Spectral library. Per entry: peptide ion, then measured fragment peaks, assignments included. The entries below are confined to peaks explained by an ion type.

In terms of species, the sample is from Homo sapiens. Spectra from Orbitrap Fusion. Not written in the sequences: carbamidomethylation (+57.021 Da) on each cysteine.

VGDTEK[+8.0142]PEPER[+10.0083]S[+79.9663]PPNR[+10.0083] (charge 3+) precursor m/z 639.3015
129.10	65	a2
185.13	22	y1
272.12	14	b3
373.17	10	b4
477.76	11	y8-H3PO4++
493.28	100	y4
494.27	12	y4 iso1
502.21	9	b5
526.74	22	y8++
587.28	12	y14+++
590.80	70	y10-H3PO4++
606.28	52	y15+++
606.63	67	precursor-H3PO4+++
633.64	19	precursor-NH3+++
658.86	22	y11-H3PO4++
659.36	10	y11-H3PO4++ iso1
663.33	37	b12-H3PO4++
707.84	14	y11++
723.39	19	y12-H3PO4++
822.89	10	y13++
823.40	11	y13++ iso1
831.42	12	y14-H3PO4++
859.93	26	y15-H3PO4++
908.91	16	y15++
ID confidence: 99%

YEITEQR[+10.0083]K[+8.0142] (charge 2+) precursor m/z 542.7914
136.08	100	Imm-Y
137.12	25	y1-H2O
265.12	67	a2
293.12	72	b2
340.20	15	y5++
396.74	19	y6++
449.30	17	y3
461.26	9	y7++
578.34	22	y4
679.39	88	y5
774.46	14	y6-H2O
792.48	83	y6
921.52	28	y7
ID confidence: 99%

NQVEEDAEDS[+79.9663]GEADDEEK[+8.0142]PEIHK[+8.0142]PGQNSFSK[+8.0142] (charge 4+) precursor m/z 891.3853
137.12	17	y1-H2O
226.08	41	b2-NH3
242.16	9	y2
243.11	100	b2
325.15	9	b3-NH3
342.18	33	b3
504.78	7	y9++
613.36	10	internal-PEIHK[+8.0142]
742.89	26	y13++
810.95	11	y14++
854.41	7	y8-H2O
872.43	83	y8
875.46	7	y15++
939.98	8	y16++
997.50	13	y17++
1008.54	15	y9
1055.01	10	y18++
1090.53	24	y19++
1107.50	8	y29+++
1145.59	9	y10
1183.56	7	y21++
1267.06	7	y22++
1275.59	13	y23-H3PO4++
1484.77	9	y13
ID confidence: 99%